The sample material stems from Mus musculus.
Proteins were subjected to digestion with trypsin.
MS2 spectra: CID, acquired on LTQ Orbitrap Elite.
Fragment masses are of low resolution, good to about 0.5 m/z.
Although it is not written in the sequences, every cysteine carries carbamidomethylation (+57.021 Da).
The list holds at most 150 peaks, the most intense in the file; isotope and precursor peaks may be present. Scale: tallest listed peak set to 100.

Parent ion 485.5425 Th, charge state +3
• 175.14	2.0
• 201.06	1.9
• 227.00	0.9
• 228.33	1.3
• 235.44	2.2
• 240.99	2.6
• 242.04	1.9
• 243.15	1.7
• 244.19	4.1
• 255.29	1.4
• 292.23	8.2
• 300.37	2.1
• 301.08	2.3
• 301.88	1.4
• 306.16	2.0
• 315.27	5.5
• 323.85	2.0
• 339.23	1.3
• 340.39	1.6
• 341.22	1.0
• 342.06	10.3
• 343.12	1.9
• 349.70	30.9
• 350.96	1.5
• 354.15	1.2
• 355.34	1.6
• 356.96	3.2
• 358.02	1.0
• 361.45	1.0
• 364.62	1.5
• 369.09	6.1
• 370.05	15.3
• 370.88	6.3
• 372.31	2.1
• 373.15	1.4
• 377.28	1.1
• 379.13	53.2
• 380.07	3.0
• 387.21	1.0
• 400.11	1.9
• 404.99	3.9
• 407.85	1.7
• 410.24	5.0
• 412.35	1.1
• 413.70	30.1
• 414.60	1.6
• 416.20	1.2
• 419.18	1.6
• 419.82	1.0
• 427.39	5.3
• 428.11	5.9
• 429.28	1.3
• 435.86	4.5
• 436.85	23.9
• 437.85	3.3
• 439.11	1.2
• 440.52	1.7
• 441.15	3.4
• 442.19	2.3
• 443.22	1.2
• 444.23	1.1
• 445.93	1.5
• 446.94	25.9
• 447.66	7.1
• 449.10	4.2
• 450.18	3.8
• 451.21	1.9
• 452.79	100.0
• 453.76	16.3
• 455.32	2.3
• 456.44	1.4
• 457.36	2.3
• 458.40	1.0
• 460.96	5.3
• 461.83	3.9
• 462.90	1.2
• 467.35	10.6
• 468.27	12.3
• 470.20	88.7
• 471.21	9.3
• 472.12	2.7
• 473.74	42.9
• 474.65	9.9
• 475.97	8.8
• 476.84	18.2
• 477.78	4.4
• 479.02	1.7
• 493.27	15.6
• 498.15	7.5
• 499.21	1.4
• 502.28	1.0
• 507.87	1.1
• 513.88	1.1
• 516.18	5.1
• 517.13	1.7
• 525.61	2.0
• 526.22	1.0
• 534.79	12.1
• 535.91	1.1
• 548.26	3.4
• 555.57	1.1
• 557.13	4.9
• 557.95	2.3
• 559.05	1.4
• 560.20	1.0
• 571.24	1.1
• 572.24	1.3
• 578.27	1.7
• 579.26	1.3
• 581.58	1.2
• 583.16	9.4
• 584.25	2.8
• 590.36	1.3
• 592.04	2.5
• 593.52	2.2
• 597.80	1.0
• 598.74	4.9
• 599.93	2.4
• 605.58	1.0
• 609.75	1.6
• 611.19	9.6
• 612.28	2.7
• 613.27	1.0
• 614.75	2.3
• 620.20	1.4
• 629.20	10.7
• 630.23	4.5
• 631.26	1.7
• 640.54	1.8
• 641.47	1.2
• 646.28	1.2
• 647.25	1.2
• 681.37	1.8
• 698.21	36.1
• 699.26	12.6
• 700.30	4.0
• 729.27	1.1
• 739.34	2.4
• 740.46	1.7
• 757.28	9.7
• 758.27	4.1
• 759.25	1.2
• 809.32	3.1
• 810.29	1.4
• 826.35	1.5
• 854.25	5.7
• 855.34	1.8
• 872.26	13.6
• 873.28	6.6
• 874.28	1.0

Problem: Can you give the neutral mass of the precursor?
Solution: Computed: 1453.606 Da. Method: (m/z − 1.00728) × 3.

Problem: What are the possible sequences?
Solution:
#1 EEQELQDIQS[+79.9663]R (high)

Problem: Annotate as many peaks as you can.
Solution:
342.06: y2
583.16: y4
292.23: y4^2
698.21: y5
349.70: y5^2
413.70: y6^2
534.79: y8^2
598.74: y9^2
516.18: b4
629.20: b5
757.28: b6
379.13: b6^2
872.26: b7
436.85: b7^2
493.27: b8^2
240.99: b2-H2O
369.09: b3-H2O
498.15: b4-H2O
611.19: b5-H2O
854.25: b7-H2O
370.05: b3-NH3 or b6-H2O^2
470.20: y3 or y7^2
452.79: precursor-H3PO4^3
499.21: b4-H2O M+1
517.13: b4 M+1
584.25: y4 M+1
612.28: b5-H2O M+1
630.23: b5 M+1
699.26: y5 M+1
758.27: b6 M+1
855.34: b7-H2O M+1
873.28: b7 M+1

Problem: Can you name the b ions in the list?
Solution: b4, b5, b6, b7 and b8.

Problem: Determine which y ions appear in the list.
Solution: y2, y4, y5, y6, y8 and y9.

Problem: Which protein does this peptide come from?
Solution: Neuronal membrane glycoprotein M6-b (Gpm6b, P35803), residues 309 to 319.